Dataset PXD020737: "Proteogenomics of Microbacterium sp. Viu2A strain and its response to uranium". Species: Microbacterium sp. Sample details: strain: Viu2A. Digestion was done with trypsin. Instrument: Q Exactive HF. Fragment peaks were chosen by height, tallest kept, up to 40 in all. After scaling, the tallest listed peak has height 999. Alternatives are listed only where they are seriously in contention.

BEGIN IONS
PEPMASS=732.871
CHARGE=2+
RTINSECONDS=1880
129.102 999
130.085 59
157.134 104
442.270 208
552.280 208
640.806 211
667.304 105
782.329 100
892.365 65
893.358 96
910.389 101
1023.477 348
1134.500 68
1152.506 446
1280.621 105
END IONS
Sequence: ALKELQDDGGYQK (prob. 99%)
Formula: C63H101N17O23
Intensity explained: 100%
Cleavages seen: 7 of 12
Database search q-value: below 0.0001
Observed mass: 1463.727 Da
Residues the ladder does not order: A1-L2, G9-K13
Identified fragments: 129.102 is y1-H2O+; 130.085 is y1-NH3+; 157.134 is a2+; 442.270 is b4+; 552.280 is y5+; 640.806 is y11++; 667.304 is y6+; 782.329 is y7+; 892.365 is y8-H2O+; 893.358 is y8-NH3+; 910.389 is y8+; 1023.477 is y9+; 1134.500 is y10-H2O+; 1152.506 is y10+; 1280.621 is y11+